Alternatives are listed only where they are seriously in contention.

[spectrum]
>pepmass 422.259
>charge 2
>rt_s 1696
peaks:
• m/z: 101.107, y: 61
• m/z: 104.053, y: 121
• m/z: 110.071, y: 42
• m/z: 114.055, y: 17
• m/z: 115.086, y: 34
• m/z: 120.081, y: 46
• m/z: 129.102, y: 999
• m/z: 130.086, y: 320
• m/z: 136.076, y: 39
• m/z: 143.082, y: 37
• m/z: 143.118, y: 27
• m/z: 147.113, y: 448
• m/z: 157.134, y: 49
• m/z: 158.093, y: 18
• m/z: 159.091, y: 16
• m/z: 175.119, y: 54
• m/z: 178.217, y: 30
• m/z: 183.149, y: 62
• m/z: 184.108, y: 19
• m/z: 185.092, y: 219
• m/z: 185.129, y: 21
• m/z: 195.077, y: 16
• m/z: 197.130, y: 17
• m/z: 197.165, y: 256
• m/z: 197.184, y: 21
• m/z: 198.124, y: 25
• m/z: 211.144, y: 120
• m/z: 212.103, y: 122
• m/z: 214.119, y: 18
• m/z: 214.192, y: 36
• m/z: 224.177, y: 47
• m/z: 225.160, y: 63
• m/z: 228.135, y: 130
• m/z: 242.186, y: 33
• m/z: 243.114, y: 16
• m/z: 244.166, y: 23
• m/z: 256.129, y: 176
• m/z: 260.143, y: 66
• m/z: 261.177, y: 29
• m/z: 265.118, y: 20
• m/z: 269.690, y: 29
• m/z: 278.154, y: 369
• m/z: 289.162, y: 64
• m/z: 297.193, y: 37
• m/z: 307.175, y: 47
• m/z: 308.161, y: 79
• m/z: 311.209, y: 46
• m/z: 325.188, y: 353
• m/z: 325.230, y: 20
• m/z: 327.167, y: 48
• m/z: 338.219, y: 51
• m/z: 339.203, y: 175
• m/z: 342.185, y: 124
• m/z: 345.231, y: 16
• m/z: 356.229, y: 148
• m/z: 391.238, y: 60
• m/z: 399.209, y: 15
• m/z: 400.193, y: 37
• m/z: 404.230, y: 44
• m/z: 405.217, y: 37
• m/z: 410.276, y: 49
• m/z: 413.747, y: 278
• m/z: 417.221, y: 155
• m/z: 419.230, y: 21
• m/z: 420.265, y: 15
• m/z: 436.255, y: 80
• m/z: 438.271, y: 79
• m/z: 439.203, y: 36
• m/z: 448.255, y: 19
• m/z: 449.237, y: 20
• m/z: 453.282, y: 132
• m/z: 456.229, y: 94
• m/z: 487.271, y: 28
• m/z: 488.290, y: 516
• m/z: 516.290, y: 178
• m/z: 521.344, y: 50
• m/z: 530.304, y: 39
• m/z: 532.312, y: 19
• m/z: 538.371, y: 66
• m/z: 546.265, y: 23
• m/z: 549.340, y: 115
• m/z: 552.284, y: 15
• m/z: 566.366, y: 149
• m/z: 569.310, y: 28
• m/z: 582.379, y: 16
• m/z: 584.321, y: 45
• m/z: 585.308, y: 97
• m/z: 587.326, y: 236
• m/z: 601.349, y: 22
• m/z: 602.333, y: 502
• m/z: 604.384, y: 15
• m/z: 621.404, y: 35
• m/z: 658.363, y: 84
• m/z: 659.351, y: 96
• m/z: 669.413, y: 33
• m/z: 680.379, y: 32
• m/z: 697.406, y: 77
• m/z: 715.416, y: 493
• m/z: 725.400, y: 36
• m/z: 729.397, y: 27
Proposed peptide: LKGGPLMK - tentative; alternatively KLGGPLMK - tentative
Fragment matches, taking the likeliest candidate:
- y_1-H2O, 129.102
- y_4, 488.290
- y_6, 602.333
- y_1, 147.113
- y_2, 278.154
- internal-GGPL, 325.188
- y_1-NH3, 130.086
- precursor-NH3++, 413.747
- b_4-NH3, 339.203
- b_6, 566.366
- b_4, 356.229
- b_5, 453.282
- internal-PLM, 342.185
- internal-GGP, 212.103
- imm. M, 104.053
- b_6-NH3, 549.340
- y_6-NH3, 585.308
- b_5-NH3, 436.255
- b_7, 697.406
- y_2-H2O, 260.143
- a_6, 538.371
- b_2-NH3, 225.160
- imm. K, 101.107
- y_3, 391.238
- b_4-H2O, 338.219
- b_2-H2O, 224.177
- a_2, 214.192
- a_7, 669.413
- b_2, 242.186
- b_7-NH3, 680.379
- internal-GPLM, 399.209

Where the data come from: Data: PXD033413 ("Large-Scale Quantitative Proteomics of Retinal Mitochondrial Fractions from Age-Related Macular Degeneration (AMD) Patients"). Source species: Homo sapiens. Recorded for this sample: material: retinal pigment epithelium, organelle-enriched fraction; clinical group: early AMD (Minnesota Grading System stage 2). enzyme=trypsin. Instrument used: Orbitrap Fusion Lumos.